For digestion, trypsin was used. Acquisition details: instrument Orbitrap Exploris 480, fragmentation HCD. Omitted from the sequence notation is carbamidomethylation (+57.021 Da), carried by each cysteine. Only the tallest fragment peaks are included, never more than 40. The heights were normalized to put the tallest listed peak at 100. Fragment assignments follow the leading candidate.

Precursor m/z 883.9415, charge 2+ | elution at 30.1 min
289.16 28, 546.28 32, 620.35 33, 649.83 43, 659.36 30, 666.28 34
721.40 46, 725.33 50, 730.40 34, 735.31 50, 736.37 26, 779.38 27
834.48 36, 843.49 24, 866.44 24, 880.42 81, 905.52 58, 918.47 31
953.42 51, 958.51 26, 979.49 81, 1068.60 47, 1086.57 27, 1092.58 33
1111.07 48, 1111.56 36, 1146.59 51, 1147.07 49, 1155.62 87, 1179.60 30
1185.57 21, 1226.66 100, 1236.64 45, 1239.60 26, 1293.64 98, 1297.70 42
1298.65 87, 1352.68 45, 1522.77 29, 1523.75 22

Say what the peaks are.
289.16 -> y2+ +NR, 666.28 -> y5+ +DFD, 779.38 -> y6+ +L, 880.42 -> y7+ +T, 979.49 -> y8+ +V, 1092.58 -> y9+ +I, 1179.60 -> y10+ +S, 1236.64 -> y11+ +G, 1293.64 -> y12+ +G, 1522.77 -> y14+ +TQ

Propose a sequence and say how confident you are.
1. LMTQGGSIVTLDFDNR - 0.99